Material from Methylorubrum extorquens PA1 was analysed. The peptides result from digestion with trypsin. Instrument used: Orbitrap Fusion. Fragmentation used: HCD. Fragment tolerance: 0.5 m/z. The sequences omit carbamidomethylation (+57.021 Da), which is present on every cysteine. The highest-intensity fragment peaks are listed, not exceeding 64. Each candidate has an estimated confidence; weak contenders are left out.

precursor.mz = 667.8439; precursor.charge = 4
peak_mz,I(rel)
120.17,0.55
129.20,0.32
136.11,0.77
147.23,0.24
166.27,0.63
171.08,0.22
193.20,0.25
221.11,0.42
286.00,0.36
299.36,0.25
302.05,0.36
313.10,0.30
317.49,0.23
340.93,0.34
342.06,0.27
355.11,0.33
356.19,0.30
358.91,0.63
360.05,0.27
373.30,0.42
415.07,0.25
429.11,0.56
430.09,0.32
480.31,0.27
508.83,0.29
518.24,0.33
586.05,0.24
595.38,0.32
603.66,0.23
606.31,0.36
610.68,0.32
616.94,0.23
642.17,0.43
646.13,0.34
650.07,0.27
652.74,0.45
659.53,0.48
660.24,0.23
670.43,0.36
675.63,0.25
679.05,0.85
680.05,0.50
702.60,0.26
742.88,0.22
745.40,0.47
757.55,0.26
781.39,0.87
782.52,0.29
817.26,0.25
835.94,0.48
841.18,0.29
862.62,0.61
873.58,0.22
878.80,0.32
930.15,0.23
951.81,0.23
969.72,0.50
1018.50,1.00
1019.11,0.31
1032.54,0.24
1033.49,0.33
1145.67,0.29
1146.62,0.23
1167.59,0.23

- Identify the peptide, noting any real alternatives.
  - YGNLDAPTIYPDKGGFLTWLDRR 0.99

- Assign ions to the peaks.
  120.17 [imm(F)] | 136.11 [imm(Y)] | 166.27 [y2^2+] | 193.20 [a2] | 221.11 [b2] | 373.30 [y5^2+] | 480.31 [y7^2+] | 603.66 [b11^2+] | 679.05 [y17^3+] | 745.40 [y5] | 781.39 [y13^2+] | 835.94 [y22^3+] | 862.62 [y14^2+] | 969.72 [y16^2+] | 1018.50 [y17^2+] | 1145.67 [y9-H2O] | 1146.62 [y9-H2O M+1] | 1167.59 [y20^2+]

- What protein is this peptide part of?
  Uncharacterized protein (TK0001_3365, A0A2N9ARG0), residues 485 to 507.

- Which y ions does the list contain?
  y2, y5, y7, y13, y14, y16, y17, y20 and y22.